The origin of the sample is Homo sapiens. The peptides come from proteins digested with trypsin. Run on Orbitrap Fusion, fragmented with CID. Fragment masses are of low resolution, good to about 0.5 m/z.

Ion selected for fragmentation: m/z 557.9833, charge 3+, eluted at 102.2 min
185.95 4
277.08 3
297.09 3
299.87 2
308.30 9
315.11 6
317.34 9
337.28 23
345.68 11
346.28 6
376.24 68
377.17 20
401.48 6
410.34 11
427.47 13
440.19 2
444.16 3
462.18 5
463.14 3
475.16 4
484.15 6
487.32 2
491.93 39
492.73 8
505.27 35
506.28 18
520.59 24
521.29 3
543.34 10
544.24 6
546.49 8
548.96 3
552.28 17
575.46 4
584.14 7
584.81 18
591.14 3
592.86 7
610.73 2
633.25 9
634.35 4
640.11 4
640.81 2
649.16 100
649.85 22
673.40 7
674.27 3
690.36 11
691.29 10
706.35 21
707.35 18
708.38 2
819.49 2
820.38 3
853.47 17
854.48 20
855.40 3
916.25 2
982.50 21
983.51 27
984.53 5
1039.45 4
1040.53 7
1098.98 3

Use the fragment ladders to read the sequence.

The neutral mass calculated from the precursor m/z 557.9833 and charge 3+ is 1670.928 Da.

y ladder as read from the C-terminus, with water plus a proton (19.018) as the base:
y1 376.24: +357.22 = K(+229.16)
y2 505.27: +129.03 = E
y3 633.25: +127.98 = Q
y4 690.36: +57.11 = G
y5 819.49: +129.13 = E
The gap from the last y ion to the whole peptide (MH+) is 852.45, which corresponds to residues not identified by this step

b series, N-terminal end first, starting from the mass of a proton (1.007):
b ion 543.34: +542.33 = residues not identified by this step
b ion 706.35: +163.01 = Y
b ion 853.47: +147.12 = F
b ion 982.50: +129.03 = E
b ion 1039.45: +56.95 = G
Subtracting water and the last b ion from MH+: 614.47 = residues not identified by this step

Combined: {542.33}YFEGQEK(+229.16). These steps give only the mass of each gap.

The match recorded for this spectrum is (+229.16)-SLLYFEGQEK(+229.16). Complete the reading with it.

542.33: (+229.16)-SLL, 542.363 by calculation
Whole peptide: calculated 1670.929 Da, measured 1670.928.

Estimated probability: 99%
Explained peaks: 376.24 is y1, 505.27 is y2, 633.25 is y3, 690.36 is y4, 345.68 is y4^2+, 819.49 is y5, 410.34 is y5^2+, 543.34 is b3, 706.35 is b4, 853.47 is b5, 427.47 is b5^2+, 982.50 is b6, 491.93 is b6^2+, 1039.45 is b7, 520.59 is b7^2+, 584.81 is b8^2+, 649.16 is b9^2+, 487.32 is y2-H2O, 673.40 is y4-NH3, 317.34 is y3^2+ or b1, 552.28 is precursor-H2O^3+, 377.17 is y1 isotope, 634.35 is y3 isotope, 674.27 is y4-NH3 isotope